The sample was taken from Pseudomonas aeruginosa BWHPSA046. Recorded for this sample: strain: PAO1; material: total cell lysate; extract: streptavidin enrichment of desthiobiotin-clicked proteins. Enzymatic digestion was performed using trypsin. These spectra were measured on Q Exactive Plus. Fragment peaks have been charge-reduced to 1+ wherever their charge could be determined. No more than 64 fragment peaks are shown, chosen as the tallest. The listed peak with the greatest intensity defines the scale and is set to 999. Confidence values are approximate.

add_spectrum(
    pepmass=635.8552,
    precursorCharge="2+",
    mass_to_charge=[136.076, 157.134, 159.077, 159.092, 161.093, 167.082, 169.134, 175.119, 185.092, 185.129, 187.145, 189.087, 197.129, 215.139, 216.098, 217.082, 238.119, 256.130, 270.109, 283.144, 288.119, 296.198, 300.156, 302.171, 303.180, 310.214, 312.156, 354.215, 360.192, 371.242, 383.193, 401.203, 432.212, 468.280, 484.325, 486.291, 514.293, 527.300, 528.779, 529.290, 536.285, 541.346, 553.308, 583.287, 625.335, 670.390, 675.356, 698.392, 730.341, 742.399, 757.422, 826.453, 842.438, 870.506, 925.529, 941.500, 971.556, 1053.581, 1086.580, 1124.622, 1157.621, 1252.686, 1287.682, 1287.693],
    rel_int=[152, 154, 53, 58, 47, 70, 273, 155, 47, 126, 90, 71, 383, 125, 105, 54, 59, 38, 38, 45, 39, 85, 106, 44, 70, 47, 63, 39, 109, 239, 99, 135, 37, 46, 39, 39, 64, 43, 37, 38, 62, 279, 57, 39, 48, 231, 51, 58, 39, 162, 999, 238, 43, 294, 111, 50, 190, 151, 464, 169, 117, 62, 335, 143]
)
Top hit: LADTLSEGLPVR (0.99)
Elemental formula: C55H95N15O19
Error: +2.3 ppm
Bond coverage: 10 of 11
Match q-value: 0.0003
Order not shown by the fragments: P10-V11
Peak identities: 757.422 y7; 1086.580 y10; 197.129 internal PV; 870.506 y8; 541.346 y5; 169.134 internal PV-CO; 371.242 y3; 670.390 y6; 971.556 y9; 175.119 y1; 157.134 a2; 401.203 b4; 185.129 b2; 215.139 internal TL; 1157.621 y11; 300.156 b3; 383.193 b4-H2O; 187.145 internal TL-CO; 189.087 internal DT-CO; 514.293 b5; 217.082 internal DT; 310.214 internal LPV; 302.171 internal TLS; 354.215 y3-NH3; 484.325 y4; 288.119 internal ADT; 486.291 a5; 270.109 internal ADT-H2O